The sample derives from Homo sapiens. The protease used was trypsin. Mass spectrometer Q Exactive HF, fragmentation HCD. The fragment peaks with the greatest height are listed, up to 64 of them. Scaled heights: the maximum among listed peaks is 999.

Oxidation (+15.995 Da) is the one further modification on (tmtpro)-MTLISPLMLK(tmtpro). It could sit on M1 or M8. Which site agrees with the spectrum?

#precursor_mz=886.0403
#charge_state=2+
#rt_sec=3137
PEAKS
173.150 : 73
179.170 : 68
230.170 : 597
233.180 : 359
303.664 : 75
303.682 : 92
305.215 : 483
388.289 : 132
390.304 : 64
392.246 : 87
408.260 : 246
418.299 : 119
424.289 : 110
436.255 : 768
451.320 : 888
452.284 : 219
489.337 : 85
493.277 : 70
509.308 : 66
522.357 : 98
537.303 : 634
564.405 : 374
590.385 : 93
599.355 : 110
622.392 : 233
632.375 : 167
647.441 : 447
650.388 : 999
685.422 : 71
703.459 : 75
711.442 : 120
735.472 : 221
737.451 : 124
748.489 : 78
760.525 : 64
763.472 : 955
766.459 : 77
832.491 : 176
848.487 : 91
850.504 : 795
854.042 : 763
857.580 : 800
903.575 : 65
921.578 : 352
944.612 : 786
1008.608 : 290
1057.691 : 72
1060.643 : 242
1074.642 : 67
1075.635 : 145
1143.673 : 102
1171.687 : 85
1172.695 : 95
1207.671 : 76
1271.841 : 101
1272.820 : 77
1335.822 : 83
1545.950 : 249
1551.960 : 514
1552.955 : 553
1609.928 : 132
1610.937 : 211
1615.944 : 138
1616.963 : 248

M8 bears the modification, and the peptide is (tmtpro)-MTLISPLM(ox)LK(tmtpro). The evidence from b3 at 650.388, b4 at 763.472 and b5 at 850.504 fits M8 and not M1.

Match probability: 0.99
Peaks accounted for: 305.22 intact tag; 408.26 a1; 436.26 b1; 451.32 y1; 509.31 a2; 537.30 b2; 564.41 y2; 622.39 a3; 632.38 b3-18; 647.44 y3-64; 650.39 b3; 711.44 y3; 735.47 a4; 760.53 y4-64; 763.47 b4; 832.49 b5-18; 850.50 b5; 854.04 precursor-64(2+); 857.58 y5-64; 921.58 y5; 944.61 y6-64; 1008.61 y6; 1057.69 y7-64; 1060.64 b7; 1143.67 b8-64; 1207.67 b8; 1335.82 y9